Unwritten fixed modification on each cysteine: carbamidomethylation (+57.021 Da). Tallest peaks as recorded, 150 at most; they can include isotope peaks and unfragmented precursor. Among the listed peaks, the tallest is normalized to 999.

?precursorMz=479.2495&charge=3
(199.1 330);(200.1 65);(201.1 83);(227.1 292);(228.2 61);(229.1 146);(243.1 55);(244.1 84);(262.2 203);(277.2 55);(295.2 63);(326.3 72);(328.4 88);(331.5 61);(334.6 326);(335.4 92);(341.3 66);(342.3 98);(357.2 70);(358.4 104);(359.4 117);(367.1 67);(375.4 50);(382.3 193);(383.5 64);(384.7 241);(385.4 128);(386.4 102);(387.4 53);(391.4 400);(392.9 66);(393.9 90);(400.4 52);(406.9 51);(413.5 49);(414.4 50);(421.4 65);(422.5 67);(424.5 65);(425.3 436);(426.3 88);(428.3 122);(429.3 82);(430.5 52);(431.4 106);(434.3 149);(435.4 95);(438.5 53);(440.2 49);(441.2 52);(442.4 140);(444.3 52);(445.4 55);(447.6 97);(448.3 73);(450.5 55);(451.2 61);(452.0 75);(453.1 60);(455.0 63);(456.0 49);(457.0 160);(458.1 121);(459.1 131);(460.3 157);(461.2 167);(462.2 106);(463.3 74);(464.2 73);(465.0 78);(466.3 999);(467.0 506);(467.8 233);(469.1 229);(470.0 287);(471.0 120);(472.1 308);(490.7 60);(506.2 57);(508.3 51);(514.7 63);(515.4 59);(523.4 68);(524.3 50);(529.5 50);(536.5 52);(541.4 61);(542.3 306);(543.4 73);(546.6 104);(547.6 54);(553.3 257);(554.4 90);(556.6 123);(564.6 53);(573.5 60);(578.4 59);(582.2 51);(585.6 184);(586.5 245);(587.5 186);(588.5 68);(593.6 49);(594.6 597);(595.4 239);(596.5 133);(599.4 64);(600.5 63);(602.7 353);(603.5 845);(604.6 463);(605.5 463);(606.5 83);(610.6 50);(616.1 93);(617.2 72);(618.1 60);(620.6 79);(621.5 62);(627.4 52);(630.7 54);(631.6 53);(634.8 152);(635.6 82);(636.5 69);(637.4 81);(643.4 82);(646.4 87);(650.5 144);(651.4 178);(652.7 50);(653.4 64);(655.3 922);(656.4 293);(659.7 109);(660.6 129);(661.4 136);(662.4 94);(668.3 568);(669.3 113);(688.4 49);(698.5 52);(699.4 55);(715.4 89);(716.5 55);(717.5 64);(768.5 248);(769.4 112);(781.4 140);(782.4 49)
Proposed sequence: LIDEALLDQYSR
Conf.: confident
Modified residues: none | Formula: C63H102N16O22 | Calculated mass: 1434.7355 Da | Error: -6.1 ppm | Explained intensity: 28% | Backbone bonds with an ion: 8 of 11
Explained peaks: 199.1 a2, 227.1 b2, 244.1 y2-H2O, 262.2 y2, 328.4 b6++, 342.3 b3, 391.4 y6++, 425.3 y3, 426.3 y3 M+1, 442.4 b8++, 542.3 b5, 543.4 b5 M+1, 553.3 y4, 554.4 y4 M+1, 605.5 y10++, 655.3 b6, 656.4 b6 M+1, 668.3 y5, 669.3 y5 M+1, 768.5 b7, 769.4 b7 M+1, 781.4 y6, 782.4 y6 M+1

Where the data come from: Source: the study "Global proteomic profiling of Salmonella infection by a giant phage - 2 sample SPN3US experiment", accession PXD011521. The study profiles the proteome of Salmonella enterica serovar Typhimurium cells infected with the giant phage SPN3US. It compares them with an uninfected culture at 20 minutes post infection. Each sample's gel lane was cut into six slices that were analysed separately. Proteolysis: trypsin. Measured on LTQ Orbitrap Velos. Fragments were measured at unit resolution, so match them within 0.5 m/z.